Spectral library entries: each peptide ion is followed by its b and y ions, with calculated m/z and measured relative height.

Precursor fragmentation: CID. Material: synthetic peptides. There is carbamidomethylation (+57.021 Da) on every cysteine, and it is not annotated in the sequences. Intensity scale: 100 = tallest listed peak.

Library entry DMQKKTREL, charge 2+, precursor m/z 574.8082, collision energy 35
247.075 1 b2
252.118 1 b4^2
261.145 2 y2
316.165 3 b5^2
375.133 9 b3
417.246 4 y3
444.740 8 b7^2
503.228 3 b4
509.261 66 b8^2
518.293 100 y4
646.388 3 y5
732.371 1 b6
774.483 12 y6
888.472 3 b7
1017.515 2 b8

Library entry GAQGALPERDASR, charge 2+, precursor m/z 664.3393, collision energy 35
257.124 4 b3
262.151 1 y2
314.146 1 b4
333.188 53 y3
367.183 2 y6^2
385.183 6 b5
415.709 5 y7^2
440.735 1 b9^2
448.215 9 y4
472.251 4 y8^2
498.249 8 b10^2
498.267 8 b6
507.770 3 y9^2
533.767 1 b11^2
536.281 7 y10^2
577.283 5 b12^2
595.320 1 b7
600.310 5 y11^2
604.316 11 y5
635.829 4 y12^2
724.362 3 b8
733.359 1 y6
830.411 11 y7
880.464 5 b9
943.496 2 y8
995.490 100 b10
1014.533 1 y9
1066.528 4 b11
1071.554 1 y10
1153.560 14 b12
1199.613 1 y11

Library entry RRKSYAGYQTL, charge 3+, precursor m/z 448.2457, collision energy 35
132.102 4 y1
157.108 1 b2^2
221.156 1 b3^2
233.150 21 y2
264.672 1 b4^2
313.210 1 b2
346.204 1 b5^2
381.722 2 b6^2
410.233 21 b7^2
441.304 1 b3
491.764 15 b8^2
524.271 1 y4
528.336 1 b4
555.794 89 b9^2
581.293 1 y5
606.318 100 b10^2
652.330 5 y6
691.400 3 b5
815.393 1 y7
819.458 1 b7

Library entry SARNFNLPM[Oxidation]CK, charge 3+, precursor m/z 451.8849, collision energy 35
147.113 1 y1
159.076 1 b2
215.114 1 b4^2
276.119 24 y4^2
288.648 1 b5^2
307.143 1 y2
315.178 1 b3
332.661 8 y5^2
345.670 25 b6^2
389.683 3 y6^2
402.212 68 b7^2
429.220 3 b4
454.179 2 y3
463.217 1 y7^2
520.239 1 y8^2
524.256 1 b9^2
551.232 100 y4
576.289 5 b5
604.271 2 b10^2
633.808 1 y10^2
664.316 14 y5
690.332 12 b6
778.359 1 y6
803.416 9 b7

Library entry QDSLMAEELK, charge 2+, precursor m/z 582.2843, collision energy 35
244.093 8 b2
260.197 8 y2
295.163 3 y5^2
331.125 9 b3
360.683 1 y6^2
389.239 11 y3
417.225 3 y7^2
444.209 13 b4
518.255 29 y9^2
518.282 29 y4
575.249 22 b5
589.319 39 y5
646.286 7 b6
720.360 100 y6
775.329 4 b7
833.444 47 y7
904.372 8 b8
920.476 36 y8
1017.456 17 b9
1035.503 2 y9

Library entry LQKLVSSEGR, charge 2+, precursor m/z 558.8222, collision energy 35
175.119 1 y1
232.140 9 y2
242.150 32 b2
268.127 1 y5^2
317.661 1 y6^2
335.218 1 b6^2
361.183 4 y3
370.245 14 b3
374.203 2 y7^2
378.734 1 b7^2
438.251 84 y8^2
443.256 1 b8^2
448.215 15 y4
483.329 43 b4
502.280 8 y9^2
535.247 62 y5
582.397 21 b5
634.315 93 y6
669.429 6 b6
747.400 100 y7
756.461 2 b7
875.495 67 y8
885.504 9 b8
942.525 2 b9
1003.553 1 y9

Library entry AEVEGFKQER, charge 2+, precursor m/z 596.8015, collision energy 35
175.119 4 y1
201.087 23 b2
300.155 11 b3
304.162 7 y2
354.195 1 y5^2
382.706 22 y6^2
429.198 7 b4
432.220 28 y3
445.224 1 b8^2
447.227 25 y7^2
486.219 2 b5
496.762 2 y8^2
509.746 1 b9^2
560.315 32 y4
561.283 27 y9^2
633.288 5 b6
707.383 20 y5
761.383 2 b7
764.405 100 y6
889.441 4 b8
893.448 51 y7
992.516 23 y8
1018.484 11 b9
1121.559 1 y9

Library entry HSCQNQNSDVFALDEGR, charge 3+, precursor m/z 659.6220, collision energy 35
193.068 1 b3^2
225.098 1 b2
232.140 12 y2
257.097 1 b4^2
295.151 1 y5^2
314.119 3 b5^2
361.183 33 y3
378.148 4 b6^2
385.129 3 b3
404.203 22 y7^2
435.170 9 b7^2
453.738 7 y8^2
476.210 79 y4
478.686 19 b8^2
511.251 6 y9^2
513.187 9 b4
536.199 19 b9^2
554.767 7 y10^2
585.733 93 b10^2
589.294 70 y5
611.789 6 y11^2
627.230 14 b5
660.331 1 y6
675.818 2 y12^2
694.786 85 b12^2
751.328 100 b13^2
755.289 9 b6
796.869 2 y14^2
807.400 95 y7
808.842 48 b14^2
869.332 5 b7
873.363 21 b15^2
876.884 3 y15^2
901.874 7 b16^2
906.468 10 y8
920.400 2 y16^2
956.364 3 b8
1021.495 7 y9
1071.391 17 b9
1108.527 4 y10
1170.459 15 b10
1222.570 2 y11
1317.528 1 b11
1350.628 1 y12
1388.565 1 b12
1501.649 1 b13